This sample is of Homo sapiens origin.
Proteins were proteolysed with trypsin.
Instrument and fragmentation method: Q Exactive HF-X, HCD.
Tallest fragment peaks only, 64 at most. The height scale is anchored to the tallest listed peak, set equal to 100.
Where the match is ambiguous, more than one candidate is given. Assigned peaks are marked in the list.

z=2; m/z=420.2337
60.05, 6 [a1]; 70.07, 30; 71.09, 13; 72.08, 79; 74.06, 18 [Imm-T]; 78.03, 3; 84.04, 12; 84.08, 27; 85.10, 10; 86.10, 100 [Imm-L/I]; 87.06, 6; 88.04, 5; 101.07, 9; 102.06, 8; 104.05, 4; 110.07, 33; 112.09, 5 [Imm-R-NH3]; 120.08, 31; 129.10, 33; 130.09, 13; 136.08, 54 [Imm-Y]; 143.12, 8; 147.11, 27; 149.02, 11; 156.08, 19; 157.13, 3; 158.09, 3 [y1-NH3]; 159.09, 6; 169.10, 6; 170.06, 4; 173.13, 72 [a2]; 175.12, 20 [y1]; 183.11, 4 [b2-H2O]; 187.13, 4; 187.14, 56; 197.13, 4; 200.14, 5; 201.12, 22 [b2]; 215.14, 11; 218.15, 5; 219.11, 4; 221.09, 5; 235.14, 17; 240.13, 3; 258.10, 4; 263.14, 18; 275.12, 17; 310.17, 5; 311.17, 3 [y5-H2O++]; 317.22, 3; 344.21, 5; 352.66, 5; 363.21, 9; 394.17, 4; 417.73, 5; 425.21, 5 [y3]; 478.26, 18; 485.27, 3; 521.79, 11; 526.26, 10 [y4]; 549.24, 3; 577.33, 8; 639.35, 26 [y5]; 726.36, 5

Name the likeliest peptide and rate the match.
SILTYSR
Conf.: probable

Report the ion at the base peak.
Ion: Imm-L/I. m/z: 86.10. Corresponds to the immonium ion of leucine or isoleucine.

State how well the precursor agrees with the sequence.
Compared with the calculated m/z (420.2347), the error amounts to -2.4 ppm.

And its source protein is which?
Phosphoinositide 3-kinase regulatory subunit 4 (PIK3R4, Q99570), residues 1034 to 1040.

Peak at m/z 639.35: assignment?
m/z 639.35 is due to y5, that is, the last 5 residues (LTYSR), charge 1+.